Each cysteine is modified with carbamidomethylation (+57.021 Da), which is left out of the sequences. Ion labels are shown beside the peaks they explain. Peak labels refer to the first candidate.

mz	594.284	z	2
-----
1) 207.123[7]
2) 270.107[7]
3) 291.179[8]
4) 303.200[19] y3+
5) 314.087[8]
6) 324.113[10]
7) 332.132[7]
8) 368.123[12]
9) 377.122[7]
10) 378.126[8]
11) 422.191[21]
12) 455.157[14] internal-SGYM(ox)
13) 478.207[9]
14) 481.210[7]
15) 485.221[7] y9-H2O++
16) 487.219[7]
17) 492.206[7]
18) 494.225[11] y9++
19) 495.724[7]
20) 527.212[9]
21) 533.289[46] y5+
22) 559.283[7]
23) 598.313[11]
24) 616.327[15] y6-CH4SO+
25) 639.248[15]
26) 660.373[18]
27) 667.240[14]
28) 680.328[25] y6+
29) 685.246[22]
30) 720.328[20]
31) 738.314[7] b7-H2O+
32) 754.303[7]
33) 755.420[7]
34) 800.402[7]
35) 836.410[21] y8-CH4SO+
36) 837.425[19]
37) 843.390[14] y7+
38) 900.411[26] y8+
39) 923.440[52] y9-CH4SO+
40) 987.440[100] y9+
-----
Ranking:
1. TVSGYM(ox)TEVGK (99%)
Modified residues: oxidation on M6
Molecular formula: C50H82N12O19S
Explained intensity: 55%
Bond coverage: 6 of 10

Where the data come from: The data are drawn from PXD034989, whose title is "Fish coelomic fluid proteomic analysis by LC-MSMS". Digestion protease: trypsin. Spectrometer: timsTOF Pro.